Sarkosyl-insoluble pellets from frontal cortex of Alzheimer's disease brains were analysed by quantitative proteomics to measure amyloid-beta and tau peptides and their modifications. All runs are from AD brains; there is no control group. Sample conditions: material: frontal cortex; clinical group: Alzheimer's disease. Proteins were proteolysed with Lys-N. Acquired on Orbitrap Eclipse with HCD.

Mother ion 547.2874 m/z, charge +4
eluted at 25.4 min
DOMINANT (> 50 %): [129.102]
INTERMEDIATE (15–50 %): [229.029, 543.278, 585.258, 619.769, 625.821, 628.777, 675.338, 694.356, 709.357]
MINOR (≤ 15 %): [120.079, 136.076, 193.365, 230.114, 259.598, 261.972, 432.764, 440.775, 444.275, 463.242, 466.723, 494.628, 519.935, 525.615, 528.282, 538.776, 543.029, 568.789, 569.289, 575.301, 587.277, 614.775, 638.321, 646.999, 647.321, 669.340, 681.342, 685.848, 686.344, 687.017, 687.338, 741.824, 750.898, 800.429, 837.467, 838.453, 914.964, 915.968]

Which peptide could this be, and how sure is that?
1. KTQNDVLHAENVKAGRDKY, 0.99

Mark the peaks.
imm. Y	136.076
y12+++	463.242
precursor-NH3++++	543.029
precursor-NH3++++ isotope	543.278
b10++	568.789
b10++ isotope	569.289
b5	587.277
b11++	625.821
y5	638.321
b12++	675.338
y12-NH3++	685.848
b6	686.344
y12++	694.356
y6	709.357
y13++	750.898
y14++	800.429
y7	837.467
y16++	914.964